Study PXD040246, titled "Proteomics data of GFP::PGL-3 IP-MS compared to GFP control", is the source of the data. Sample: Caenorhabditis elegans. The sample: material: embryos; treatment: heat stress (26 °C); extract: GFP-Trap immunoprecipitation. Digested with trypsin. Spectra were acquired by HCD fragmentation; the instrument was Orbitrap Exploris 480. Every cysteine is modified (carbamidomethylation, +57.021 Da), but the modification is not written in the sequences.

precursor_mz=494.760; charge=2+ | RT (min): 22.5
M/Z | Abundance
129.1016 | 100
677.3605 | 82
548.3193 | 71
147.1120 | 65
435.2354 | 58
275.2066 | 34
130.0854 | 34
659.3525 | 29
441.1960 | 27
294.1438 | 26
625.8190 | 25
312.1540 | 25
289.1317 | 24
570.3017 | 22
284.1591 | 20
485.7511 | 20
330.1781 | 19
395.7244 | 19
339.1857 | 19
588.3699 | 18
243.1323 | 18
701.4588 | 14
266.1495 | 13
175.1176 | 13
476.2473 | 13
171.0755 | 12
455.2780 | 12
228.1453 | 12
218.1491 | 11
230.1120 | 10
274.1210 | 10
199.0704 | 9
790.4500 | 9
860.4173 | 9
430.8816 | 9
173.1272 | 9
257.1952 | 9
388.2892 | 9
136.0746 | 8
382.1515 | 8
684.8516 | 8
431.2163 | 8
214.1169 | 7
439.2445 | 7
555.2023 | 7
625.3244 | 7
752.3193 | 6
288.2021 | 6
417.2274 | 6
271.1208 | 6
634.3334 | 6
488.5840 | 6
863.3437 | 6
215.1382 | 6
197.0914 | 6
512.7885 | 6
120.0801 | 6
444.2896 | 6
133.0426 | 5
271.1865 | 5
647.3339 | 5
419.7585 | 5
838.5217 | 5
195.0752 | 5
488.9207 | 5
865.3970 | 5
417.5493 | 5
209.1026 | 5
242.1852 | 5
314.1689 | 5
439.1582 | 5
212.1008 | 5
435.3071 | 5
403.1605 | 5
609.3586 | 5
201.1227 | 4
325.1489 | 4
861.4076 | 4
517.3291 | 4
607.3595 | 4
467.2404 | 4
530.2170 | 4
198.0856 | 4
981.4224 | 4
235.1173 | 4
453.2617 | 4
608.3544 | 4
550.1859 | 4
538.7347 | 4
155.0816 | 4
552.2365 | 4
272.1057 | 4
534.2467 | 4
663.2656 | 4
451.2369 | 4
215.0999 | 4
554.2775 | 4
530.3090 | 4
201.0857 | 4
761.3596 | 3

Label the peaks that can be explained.
mz,ion
129.1016,y1-H2O
130.0854,y1-NH3
133.0426,imm. C(cam)
147.1120,y1
171.0755,a2
173.1272,int SI-CO
199.0704,b2
201.1227,int SI
215.1382,int IE-CO
243.1323,int IE
257.1952,y2-H2O
266.1495,y4-NH3++
274.1210,int LC
275.2066,y2
284.1591,a3
289.1317,int CK
294.1438,b3-H2O
312.1540,b3
330.1781,y5-H2O++
339.1857,y5++
395.7244,y6++
403.1605,int ELC
417.2274,y3-H2O
435.2354,y3
439.2445,y7++
441.1960,b4
485.7511,precursor-H2O++
530.3090,y4-H2O
548.3193,y4
554.2775,b5
659.3525,y5-H2O
677.3605,y5
790.4500,y6

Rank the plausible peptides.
{"(pyro)-QSIELCKK": 0.99}

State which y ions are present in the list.
y1, y2, y3, y4, y5, y6 and y7.

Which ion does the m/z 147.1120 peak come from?
m/z 147.1120 is identified as y1, representing the last residue (K), charge 1+.

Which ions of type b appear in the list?
b2, b3, b4 and b5.

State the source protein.
Probable clathrin heavy chain 1 (chc-1, P34574), residues 1525 to 1532.